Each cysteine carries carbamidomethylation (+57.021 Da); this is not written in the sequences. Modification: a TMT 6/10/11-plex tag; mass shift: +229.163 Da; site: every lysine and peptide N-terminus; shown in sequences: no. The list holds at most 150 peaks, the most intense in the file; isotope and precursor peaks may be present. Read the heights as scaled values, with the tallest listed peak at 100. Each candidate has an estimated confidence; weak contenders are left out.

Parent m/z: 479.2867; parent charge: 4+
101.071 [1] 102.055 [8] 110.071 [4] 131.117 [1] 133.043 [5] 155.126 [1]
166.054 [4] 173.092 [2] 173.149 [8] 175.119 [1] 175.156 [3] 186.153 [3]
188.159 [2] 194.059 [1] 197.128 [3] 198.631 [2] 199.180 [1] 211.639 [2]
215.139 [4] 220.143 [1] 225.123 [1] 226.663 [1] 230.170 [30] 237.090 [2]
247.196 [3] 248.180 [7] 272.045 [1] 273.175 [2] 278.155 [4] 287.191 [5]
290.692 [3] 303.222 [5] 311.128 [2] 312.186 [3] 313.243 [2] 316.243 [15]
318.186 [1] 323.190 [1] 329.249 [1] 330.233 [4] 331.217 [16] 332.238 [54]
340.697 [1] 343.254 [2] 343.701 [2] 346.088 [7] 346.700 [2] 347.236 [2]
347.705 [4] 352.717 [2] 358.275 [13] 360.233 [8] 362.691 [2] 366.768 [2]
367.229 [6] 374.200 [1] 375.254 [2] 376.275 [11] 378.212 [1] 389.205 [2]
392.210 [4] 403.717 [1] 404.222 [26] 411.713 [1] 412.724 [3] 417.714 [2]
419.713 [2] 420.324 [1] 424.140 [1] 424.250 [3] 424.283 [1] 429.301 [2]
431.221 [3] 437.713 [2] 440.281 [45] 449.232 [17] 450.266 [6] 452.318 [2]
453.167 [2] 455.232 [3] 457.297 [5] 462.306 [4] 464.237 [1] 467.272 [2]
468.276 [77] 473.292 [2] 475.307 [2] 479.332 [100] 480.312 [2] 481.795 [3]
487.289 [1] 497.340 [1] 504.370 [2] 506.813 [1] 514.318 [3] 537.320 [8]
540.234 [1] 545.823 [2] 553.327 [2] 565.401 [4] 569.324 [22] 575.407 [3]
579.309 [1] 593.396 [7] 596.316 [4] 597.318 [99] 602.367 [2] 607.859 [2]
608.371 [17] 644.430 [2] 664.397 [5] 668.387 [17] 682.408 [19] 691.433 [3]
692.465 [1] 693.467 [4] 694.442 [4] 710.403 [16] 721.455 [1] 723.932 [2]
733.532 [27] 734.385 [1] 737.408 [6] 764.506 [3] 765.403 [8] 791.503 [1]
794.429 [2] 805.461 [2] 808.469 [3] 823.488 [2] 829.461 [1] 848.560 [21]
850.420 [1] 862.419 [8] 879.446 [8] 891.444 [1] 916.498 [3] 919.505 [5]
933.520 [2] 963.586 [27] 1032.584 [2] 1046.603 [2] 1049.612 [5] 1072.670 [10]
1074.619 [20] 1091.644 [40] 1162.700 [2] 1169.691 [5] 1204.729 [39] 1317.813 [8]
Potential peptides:
#1 THEILQDDKK (near certain)
Calculated monoisotopic mass: 1913.1191 Da
Mass error: -0.7 ppm
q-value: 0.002
Order taken from the database: none
Assignments: 101.071: Imm-Q, 102.055: Imm-E, 110.071: Imm-H, 230.170: intact tag, 303.222: a1, 331.217: b1, 346.700: b4-H2O++, 376.275: y1, 440.281: a2, 450.266: b2-H2O, 467.272: b6-H2O++, 468.276: b2, 473.292: y4-H2O++, 537.320: y5-H2O++, 569.324: a3, 579.309: b3-H2O, 597.318: b3, 682.408: a4, 710.403: b4, 723.932: y8++, 733.532: y2, 823.488: b5, 848.560: y3, 963.586: y4, 1074.619: y5-NH3, 1091.644: y5, 1204.729: y6, 1317.813: y7

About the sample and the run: The enzyme used for digestion was trypsin. Instrument of acquisition: Orbitrap Fusion Lumos.